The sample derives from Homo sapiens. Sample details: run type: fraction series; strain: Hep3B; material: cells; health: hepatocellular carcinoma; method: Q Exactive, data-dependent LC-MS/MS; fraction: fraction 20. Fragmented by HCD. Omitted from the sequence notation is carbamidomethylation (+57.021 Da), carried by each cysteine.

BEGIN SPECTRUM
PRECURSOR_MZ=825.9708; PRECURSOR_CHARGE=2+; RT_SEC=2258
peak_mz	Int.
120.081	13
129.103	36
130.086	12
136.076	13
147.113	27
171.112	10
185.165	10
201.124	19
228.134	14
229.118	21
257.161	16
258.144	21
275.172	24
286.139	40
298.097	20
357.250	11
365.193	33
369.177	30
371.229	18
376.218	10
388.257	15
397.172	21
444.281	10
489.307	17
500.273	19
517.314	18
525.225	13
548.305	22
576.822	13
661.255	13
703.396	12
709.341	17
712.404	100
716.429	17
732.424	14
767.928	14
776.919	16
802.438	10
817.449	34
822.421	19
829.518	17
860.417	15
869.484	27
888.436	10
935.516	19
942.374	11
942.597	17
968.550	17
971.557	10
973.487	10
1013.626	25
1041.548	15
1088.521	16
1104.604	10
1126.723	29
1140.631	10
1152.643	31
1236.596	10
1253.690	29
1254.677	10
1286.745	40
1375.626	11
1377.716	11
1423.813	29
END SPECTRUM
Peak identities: 712.404 is y12(2+), 1286.745 is y11, 129.103 is y1-H2O, 817.449 is precursor-NH3(2+), 365.193 is b3, 1423.813 is y12, 1126.723 is y10, 147.113 is y1, 1013.626 is y9, 275.172 is y2, 258.144 is y2-NH3, 298.097 is int HC, 822.421 is b7, 935.516 is b8, 371.229 is y3-NH3, 942.597 is y8, 489.307 is y4, 829.518 is y7, 716.429 is y6, 709.341 is b6, 257.161 is y2-H2O, 388.257 is y3, 228.134 is b2, 767.928 is y13-NH3(2+), 525.225 is b4, 130.086 is y1-NH3, 703.396 is y12-H2O(2+)
Potential peptides:
1. VQHCLALLNLTLQK | almost certain, 99%
PTMs: only the fixed ones
Chemical formula: C73H127N21O20S
Share of listed intensity explained: 53%
Cleavages seen: 11 of 13
Source protein: Nuclear pore complex protein Nup205 (NUP205, Q92621)
Location: 846-859
Protein's organism: Homo sapiens
Measured neutral mass: 1649.927 Da